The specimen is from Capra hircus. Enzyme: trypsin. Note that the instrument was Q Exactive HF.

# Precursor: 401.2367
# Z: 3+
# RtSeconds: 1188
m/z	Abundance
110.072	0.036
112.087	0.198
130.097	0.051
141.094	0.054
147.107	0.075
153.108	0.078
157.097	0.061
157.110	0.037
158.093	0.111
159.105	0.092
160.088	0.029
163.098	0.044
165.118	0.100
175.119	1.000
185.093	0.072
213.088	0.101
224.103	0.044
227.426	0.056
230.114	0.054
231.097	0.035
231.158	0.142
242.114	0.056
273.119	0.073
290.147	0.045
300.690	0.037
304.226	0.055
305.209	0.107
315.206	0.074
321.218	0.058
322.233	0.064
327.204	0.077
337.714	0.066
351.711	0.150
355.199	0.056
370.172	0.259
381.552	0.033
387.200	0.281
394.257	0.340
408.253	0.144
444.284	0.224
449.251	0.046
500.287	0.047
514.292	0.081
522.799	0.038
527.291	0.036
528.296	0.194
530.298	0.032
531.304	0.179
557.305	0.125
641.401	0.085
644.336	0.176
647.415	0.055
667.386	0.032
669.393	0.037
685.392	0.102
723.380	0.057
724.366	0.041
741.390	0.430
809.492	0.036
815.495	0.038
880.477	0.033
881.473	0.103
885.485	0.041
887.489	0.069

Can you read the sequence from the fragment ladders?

Precursor record: m/z 401.2367 | charge 3+ | neutral mass 1200.688 Da.

y series from the C-terminal end, starting value H2O + H+ (19.018):
y1 175.119: +156.101 = R
y2 290.147: +115.028 = D
y3 387.200: +97.053 = P
y4 500.287: +113.087 = L/I
y5 557.305: +57.018 = G
y6 644.336: +87.031 = S
y7 741.390: +97.054 = P
What remains between the final y ion and the whole peptide (MH+)? 460.31 = R with the terminal +304.21

It matches [iTRAQ8plex]-RPSGIPDR, which is 1200.688 Da by calculation. Caveat: nothing in these steps tells L from I.

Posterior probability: 99%
Ion assignments: 112.087 immonium R-NH3, 157.097 int PS-CO, 157.110 y1-H2O+, 158.093 y1-NH3+, 175.119 y1+, 185.093 int PS, 213.088 int PD, 224.103 int PSG-H2O, 231.158 b1++, 242.114 int PSG, 273.119 y2-NH3+, 290.147 y2+, 351.711 b4++, 355.199 int PSGI, 370.172 y3-NH3+, 387.200 y3+, 408.253 b5++, 500.287 y4+, 514.292 b7++, 557.305 y5+, 644.336 y6+, 685.392 b4-NH3+, 723.380 y7-H2O+, 724.366 y7-NH3+, 741.390 y7+, 815.495 b5+